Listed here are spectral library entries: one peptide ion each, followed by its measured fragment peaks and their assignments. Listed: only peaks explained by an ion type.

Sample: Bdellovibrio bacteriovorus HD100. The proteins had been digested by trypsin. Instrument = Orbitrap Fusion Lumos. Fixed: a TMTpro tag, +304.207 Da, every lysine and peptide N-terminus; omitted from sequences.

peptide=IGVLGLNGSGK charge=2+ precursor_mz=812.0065
> 305.21=47.6 cleaved tag
> 390.30=42.1 a1
> 418.30=92.0 b1
> 451.32=32.1 y1
> 475.32=55.0 b2
> 508.34=36.9 y2
> 546.39=26.0 a3
> 574.39=100.0 b3
> 595.37=22.5 y3
> 652.39=48.0 y4
> 659.48=13.5 a4
> 687.47=68.5 b4
> 744.49=47.5 b5
> 749.42=6.4 y5-NH3
> 766.44=61.6 y5
> 803.00=13.0 precursor-H2O++
> 803.50=34.9 precursor-NH3++
> 829.58=13.8 a6
> 857.58=33.6 b6
> 879.52=22.5 y6
> 936.54=75.9 y7
> 971.62=20.0 b7
> 1028.64=12.5 b8
> 1049.63=60.3 y8
> 1115.67=19.5 b9
> 1148.70=6.4 y9
> 1172.69=7.1 b10
> 1188.69=5.0 y10-NH3
> 1205.71=68.8 y10
Match probability: 99%

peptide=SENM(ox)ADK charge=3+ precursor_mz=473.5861
> 305.21=35.7 cleaved tag
> 392.25=25.0 b1
> 451.32=100.0 y1
> 521.29=38.7 b2
> 566.35=64.2 y2
> 607.34=9.6 a3
> 635.33=94.5 b3
> 637.38=21.6 y3
Match probability: 99%

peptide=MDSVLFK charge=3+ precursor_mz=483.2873
> 120.08=47.6 imm(F)
> 299.70=7.8 y2++
> 305.21=22.8 cleaved tag
> 436.26=13.6 b1
> 451.32=100.0 y1
> 551.28=28.3 b2
> 598.39=53.7 y2
> 620.30=15.9 b3-H2O
> 638.31=66.7 b3
> 709.38=17.3 a4
> 737.38=21.1 b4
Match probability: 98%

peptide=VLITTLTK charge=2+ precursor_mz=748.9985
> 215.14=2.6 int IT
> 305.21=35.1 cleaved tag
> 376.29=32.3 a1
> 404.28=100.0 b1
> 451.32=51.5 y1
> 489.37=3.1 a2
> 517.37=84.9 b2
> 552.37=40.8 y2
> 602.46=6.4 a3
> 630.45=60.9 b3
> 647.44=3.2 y3-H2O
> 665.45=24.3 y3
> 731.50=28.0 b4
> 766.50=29.7 y4
> 814.53=16.6 b5-H2O
> 832.55=18.5 b5
> 849.53=4.2 y5-H2O
> 867.54=56.8 y5
> 917.64=3.8 a6
> 927.62=17.1 b6-H2O
> 945.63=14.5 b6
> 980.63=31.4 y6
> 1046.68=12.3 b7
> 1093.71=47.3 y7
Match probability: 99%